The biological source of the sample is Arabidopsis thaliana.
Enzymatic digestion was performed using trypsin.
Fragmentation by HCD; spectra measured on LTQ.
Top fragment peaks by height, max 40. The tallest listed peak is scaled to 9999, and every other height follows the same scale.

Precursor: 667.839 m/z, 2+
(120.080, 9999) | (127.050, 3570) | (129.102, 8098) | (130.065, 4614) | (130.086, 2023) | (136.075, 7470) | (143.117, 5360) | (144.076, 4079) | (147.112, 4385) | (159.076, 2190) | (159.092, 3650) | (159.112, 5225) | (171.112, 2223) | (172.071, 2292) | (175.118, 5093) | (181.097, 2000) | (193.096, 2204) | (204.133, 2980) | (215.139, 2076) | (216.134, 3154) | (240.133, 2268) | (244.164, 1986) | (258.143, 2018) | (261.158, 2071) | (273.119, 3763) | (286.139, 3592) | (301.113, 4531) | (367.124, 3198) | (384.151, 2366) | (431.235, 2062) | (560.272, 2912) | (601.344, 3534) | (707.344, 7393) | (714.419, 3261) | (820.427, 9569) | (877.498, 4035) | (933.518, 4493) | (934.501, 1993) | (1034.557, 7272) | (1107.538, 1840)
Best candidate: (cam)-NETILFEQQR (confidence 75%); NE(cam)TILFEQQR (confidence 10%)
The site of the modification is ambiguous.
Marked peaks, taking the likeliest candidate: 175.118 is y1, 431.235 is y3, 560.272 is y4, 707.344 is y5, 820.427 is y6, 933.518 is y7, 1034.557 is y8, 172.071 is b1, 301.113 is b2, 384.151 is b3-H2O, 144.076 is a1, 273.119 is a2, 215.139 is internal TI, 261.158 is internal LF, 120.080 is F immonium